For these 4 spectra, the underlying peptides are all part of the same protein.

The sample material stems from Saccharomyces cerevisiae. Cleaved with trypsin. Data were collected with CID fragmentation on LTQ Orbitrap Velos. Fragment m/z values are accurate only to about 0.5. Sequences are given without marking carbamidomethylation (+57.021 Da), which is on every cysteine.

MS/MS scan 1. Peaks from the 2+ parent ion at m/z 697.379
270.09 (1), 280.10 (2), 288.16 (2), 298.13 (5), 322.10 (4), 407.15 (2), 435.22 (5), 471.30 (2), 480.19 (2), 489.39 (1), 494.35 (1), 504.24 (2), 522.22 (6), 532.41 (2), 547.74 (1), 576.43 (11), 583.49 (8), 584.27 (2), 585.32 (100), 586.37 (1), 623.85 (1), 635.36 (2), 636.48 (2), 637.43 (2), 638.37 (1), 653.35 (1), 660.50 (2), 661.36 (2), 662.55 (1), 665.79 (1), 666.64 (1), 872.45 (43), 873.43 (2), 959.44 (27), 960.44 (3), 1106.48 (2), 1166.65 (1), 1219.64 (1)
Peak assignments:
- 288.16: y2 +LR
- 660.50: y5 +QMI
- 872.45: y7 +PD
- 959.44: y8 +S
- 480.19: y8 2+
- 585.32: y10 2+ +PL
- 322.10: b3 +[Gln->pyro-Glu]-QIP
- 435.22: b4 +L
- 522.22: b5 +S
- 1106.48: b10
- 1219.64: b11 +L
- 576.43: y10-H2O 2+
- 873.43: y7 M+1
- 960.44: y8 M+1
Ranking:
1. [Gln->pyro-Glu]-QIPLSPDQMILR [99%]

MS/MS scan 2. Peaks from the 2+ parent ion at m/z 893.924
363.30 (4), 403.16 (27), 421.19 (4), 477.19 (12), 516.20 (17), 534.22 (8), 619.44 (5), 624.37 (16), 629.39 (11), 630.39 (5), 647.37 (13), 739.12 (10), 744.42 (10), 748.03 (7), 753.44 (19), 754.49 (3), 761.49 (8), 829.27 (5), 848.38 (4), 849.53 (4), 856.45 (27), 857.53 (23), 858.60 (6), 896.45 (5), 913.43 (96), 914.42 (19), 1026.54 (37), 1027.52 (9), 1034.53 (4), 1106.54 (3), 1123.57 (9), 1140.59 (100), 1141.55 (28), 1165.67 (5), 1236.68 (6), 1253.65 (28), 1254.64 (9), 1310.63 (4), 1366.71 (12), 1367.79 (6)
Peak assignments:
- 363.30: y3 +STR
- 477.19: y4 +N
- 624.37: y5 +F
- 753.44: y6 +E
- 913.43: y7 +C
- 1026.54: y8 +I
- 1140.59: y9 +N
- 1253.65: y10 +L
- 1366.71: y11 +L
- 748.03: y12 2+ +Q
- 421.19: b3 +EYQ
- 534.22: b4 +L
- 647.37: b5 +L
- 761.49: b6 +N
- 1034.53: b8 +IC
- 1310.63: b10 +EF
- 896.45: y7-NH3
- 1123.57: y9-NH3
- 1236.68: y10-NH3
- 739.12: y12-H2O 2+
- 403.16: b3-H2O
- 516.20: b4-H2O
- 629.39: b5-H2O
- 744.42: b6-NH3
- 856.45: b7-H2O
- 619.44: a5
- 754.49: y6 M+1
- 914.42: y7 M+1
- 1027.52: y8 M+1
- 1141.55: y9 M+1
- 1254.64: y10 M+1
- 1367.79: y11 M+1
Ranking:
1. EYQLLNICEFNSTR [99%]

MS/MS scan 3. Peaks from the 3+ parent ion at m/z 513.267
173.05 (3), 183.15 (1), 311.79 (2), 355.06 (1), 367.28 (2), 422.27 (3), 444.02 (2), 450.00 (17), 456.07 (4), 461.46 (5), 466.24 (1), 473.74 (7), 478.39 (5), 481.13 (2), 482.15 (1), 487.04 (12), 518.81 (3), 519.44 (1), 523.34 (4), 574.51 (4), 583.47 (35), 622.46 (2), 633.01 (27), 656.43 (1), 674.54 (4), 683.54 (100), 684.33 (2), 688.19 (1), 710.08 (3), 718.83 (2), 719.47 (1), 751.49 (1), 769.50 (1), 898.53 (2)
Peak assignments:
- 523.34: y4
- 311.79: y5 2+ +V
- 461.46: y8 2+ +GIE
- 518.81: y9 2+ +D
- 583.47: y10 2+ +E
- 633.01: y11 2+ +V
- 683.54: y12 2+ +T
- 456.07: y12 3+
- 718.83: y13 2+ +A
- 173.05: b2 +TA
- 574.51: y10-H2O 2+
- 710.08: y13-H2O 2+
- 898.53: b9-H2O
- 450.00: b9-H2O 2+
Ranking:
1. TATVEDGIEVGYRK [99%]

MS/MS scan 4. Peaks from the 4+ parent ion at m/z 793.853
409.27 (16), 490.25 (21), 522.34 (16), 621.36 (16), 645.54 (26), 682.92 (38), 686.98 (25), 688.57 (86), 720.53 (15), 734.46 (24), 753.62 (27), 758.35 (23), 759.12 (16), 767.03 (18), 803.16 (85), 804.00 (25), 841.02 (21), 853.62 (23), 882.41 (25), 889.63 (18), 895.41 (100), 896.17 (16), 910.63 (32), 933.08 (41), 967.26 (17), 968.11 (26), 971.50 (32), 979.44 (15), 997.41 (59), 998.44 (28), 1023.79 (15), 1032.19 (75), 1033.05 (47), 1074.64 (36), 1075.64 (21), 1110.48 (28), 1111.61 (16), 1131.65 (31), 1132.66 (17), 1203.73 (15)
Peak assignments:
- 490.25: y4
- 882.41: y7 +DNY
- 997.41: y8 +D
- 1110.48: y9 +L
- 734.46: y12 2+ +NNE
- 753.62: b13 2+
- 803.16: b14 2+ +V
- 853.62: b15 2+ +T
- 910.63: b16 2+ +N
- 967.26: b17 2+ +N
- 645.54: b17 3+
- 1032.19: b18 2+ +E
- 688.57: b18 3+
- 1203.73: b21 2+ +LDD
- 841.02: b22 3+ +N
- 895.41: b23 3+ +Y
- 933.08: b24 3+ +L
- 971.50: b25 3+ +D
- 979.44: y8-H2O
- 758.35: b7-NH3
- 998.44: y8 M+1
- 1111.61: y9 M+1
Ranking:
1. KGPESFEMNHYNAVTNNELDDNYLDSR [99%]

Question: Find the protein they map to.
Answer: Phospholipid-transporting ATPase DRS2 (DRS2, P39524).

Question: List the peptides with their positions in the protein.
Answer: KGPESFEMNHYNAVTNNELDDNYLDSR (129-155), QIPLSPDQMILR (392-403), TATVEDGIEVGYRK (591-604), EYQLLNICEFNSTR (689-702).

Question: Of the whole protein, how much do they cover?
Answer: That is 67 of 1355 residues, so 5%.